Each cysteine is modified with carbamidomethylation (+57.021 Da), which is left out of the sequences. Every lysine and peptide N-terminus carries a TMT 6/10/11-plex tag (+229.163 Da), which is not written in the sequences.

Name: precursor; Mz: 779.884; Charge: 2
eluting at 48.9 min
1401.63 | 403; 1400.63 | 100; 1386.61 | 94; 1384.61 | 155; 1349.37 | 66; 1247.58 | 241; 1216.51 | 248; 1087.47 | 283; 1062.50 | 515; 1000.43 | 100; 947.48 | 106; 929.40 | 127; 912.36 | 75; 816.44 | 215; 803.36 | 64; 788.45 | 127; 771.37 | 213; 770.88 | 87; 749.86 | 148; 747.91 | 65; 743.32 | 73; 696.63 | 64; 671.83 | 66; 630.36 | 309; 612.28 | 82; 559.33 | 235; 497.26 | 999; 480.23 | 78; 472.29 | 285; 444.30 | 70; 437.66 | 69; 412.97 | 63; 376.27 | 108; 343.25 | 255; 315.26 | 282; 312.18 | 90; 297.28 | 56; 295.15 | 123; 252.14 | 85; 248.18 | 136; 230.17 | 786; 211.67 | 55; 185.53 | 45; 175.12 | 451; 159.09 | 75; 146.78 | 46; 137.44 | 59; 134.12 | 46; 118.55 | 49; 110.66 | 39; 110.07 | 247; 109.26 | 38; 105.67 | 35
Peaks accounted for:
ion	m/z
imm(H)	110.07
imm(W)	159.09
y1	175.12
whole tag	230.17
y2-NH3	295.15
y2	312.18
a1	315.26
b1	343.25
a2	444.30
b2	472.29
y4-NH3	480.23
y4	497.26
b3	559.33
y5	612.28
b4	630.36
y6	743.32
precursor-H2O²⁺	770.88
precursor-NH3²⁺	771.37
a5	788.45
b5	816.44
y7	929.40
b6	947.48
y8	1000.43
b7	1062.50
y9	1087.47
y10	1216.51
b9	1247.58
Leading candidate: IESAWMDGQHR (confidence 99%)
Molecular formula: C64[13C]4H104N19[15N]O20S; Calculated monoisotopic mass: 1557.7561 Da; Share of listed intensity explained: 75%; Bond coverage: 9 of 10; Protein: EGF-like domain-containing protein (LRP2, A0ABI8A380); Location: 4208-4218; Precursor neutral mass: 1557.753 Da; Order taken from the database: G8-Q9

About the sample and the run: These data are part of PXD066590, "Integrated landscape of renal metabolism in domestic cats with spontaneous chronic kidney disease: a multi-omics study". The sample under study is from Felis catus. Sample conditions: material: kidney cortex. The digest was prepared with trypsin. Measured on Orbitrap Fusion Lumos.